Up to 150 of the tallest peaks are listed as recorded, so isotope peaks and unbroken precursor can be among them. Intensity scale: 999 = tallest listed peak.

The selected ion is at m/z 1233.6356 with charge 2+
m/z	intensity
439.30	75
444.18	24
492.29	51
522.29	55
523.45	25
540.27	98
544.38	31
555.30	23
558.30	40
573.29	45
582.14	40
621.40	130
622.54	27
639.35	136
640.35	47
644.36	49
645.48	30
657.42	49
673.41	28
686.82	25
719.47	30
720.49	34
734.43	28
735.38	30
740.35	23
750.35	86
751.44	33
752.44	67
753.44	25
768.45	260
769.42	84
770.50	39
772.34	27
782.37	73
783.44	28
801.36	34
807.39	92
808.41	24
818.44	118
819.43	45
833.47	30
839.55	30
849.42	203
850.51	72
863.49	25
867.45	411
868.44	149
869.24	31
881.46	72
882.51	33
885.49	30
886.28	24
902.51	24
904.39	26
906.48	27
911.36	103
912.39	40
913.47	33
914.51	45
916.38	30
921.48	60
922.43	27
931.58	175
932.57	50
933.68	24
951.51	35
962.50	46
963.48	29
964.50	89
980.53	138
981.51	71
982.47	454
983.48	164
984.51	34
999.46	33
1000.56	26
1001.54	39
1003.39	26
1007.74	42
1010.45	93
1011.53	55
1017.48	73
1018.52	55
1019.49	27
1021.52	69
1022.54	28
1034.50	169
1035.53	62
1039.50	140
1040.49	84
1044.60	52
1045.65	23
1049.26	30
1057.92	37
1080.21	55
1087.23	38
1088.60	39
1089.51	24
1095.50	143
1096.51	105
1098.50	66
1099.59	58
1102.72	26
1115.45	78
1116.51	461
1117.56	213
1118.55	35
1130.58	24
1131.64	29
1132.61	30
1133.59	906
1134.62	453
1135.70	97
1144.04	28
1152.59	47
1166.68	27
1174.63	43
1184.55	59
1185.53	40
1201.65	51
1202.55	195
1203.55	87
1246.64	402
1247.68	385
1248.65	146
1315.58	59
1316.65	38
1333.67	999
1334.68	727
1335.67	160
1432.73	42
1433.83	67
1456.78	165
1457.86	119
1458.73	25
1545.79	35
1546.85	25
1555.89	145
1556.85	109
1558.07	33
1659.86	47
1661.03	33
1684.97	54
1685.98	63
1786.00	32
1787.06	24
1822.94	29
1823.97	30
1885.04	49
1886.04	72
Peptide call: DSLKEAYNLVLPIVETVEVDGY [0.99]
Modifications: none
Precursor mass error: -0.4 ppm
Backbone bonds with an ion: 13 of 21
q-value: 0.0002
Protein's organism: Schizosaccharomyces pombe
Measured neutral mass: 2465.257 Da
Order not shown by the fragments: D1-K4, P12-I13, E18-Y22
Ions assigned: 582.14 y5, 782.37 y7, 911.36 y8, 1010.45 y9, 1333.67 y12, 1432.73 y13, 1545.79 y14, 1659.86 y15, 1822.94 y16, 444.18 b4, 573.29 b5, 644.36 b6, 807.39 b7, 921.48 b8, 1034.50 b9, 1133.59 b10, 1246.64 b11, 1456.78 b13, 1555.89 b14, 1684.97 b15, 1786.00 b16, 1885.04 b17, 1202.55 y11-H2O, 555.30 b5-H2O, 904.39 b8-NH3, 1017.48 b9-NH3, 1116.51 b10-NH3, 783.44 y7 iso1, 808.41 b7 iso1, 912.39 y8 iso1, 922.43 b8 iso1, 1011.53 y9 iso1, 1018.52 b9-NH3 iso1, 1035.53 b9 iso1, 1117.56 b10-NH3 iso1, 1134.62 b10 iso1, 1203.55 y11-H2O iso1, 1247.68 b11 iso1, 1334.68 y12 iso1, 1457.86 b13 iso1, 1546.85 y14 iso1, 1556.85 b14 iso1, 1661.03 y15 iso1, 1685.98 b15 iso1, 1787.06 b16 iso1, 1823.97 y16 iso1

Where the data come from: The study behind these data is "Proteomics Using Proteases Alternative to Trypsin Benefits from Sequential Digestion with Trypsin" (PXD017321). Taxonomy: Schizosaccharomyces pombe OY26. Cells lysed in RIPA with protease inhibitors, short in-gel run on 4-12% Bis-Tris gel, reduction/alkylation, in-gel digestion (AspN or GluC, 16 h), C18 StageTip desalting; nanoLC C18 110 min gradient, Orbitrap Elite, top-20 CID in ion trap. Experimental condition: strain: oy26; material: whole cell lysate; extract: in-gel digest with AspN. Proteins were proteolysed with Asp-N. Acquisition details: instrument LTQ Orbitrap Elite, fragmentation CID. Fragment masses are of low resolution, good to about 0.5 m/z.